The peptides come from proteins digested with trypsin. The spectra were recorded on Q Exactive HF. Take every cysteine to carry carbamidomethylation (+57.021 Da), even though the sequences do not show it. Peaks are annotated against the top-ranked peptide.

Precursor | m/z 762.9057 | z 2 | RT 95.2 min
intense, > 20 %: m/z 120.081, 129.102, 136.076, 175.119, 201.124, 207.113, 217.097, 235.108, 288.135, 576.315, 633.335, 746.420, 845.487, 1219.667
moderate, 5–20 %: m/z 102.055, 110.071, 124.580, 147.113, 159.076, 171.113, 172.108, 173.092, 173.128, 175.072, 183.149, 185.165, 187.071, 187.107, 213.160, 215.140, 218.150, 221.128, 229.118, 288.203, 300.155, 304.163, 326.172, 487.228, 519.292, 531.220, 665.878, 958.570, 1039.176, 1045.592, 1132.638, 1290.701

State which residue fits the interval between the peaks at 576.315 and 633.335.
gap=57.020; residue=glycine (G); residue mass=57.021

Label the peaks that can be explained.
- imm. F, 120.081
- y(1)-18, 129.102
- y(1), 147.113
- SA internal, 159.076
- LG internal, 171.113
- SS internal, 175.072
- LV-28 internal, 185.165
- y(2)-17, 201.124
- a(2), 207.113
- LV internal, 213.160
- b(2)-18, 217.097
- y(2), 218.150
- b(2), 235.108
- b(3)-18, 288.135
- y(5), 519.292
- y(6), 576.315
- y(7), 633.335
- y(8), 746.420
- y(9), 845.487
- y(10), 958.570
- y(12), 1132.638
- y(13), 1219.667
- y(14), 1290.701

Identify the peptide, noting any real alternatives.
- FSASSSLVLGGPGFAK, probability 0.99

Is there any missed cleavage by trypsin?
None were missed.

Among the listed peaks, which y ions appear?
y1, y2, y5, y6, y7, y8, y9, y10, y12, y13 and y14.

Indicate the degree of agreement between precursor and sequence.
By calculation the m/z is 762.9065, which means an error of -1.0 ppm.

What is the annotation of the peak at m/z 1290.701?
The ion y(14) accounts for m/z 1290.701: the last 14 residues (ASSSLVLGGPGFAK), charge 1+.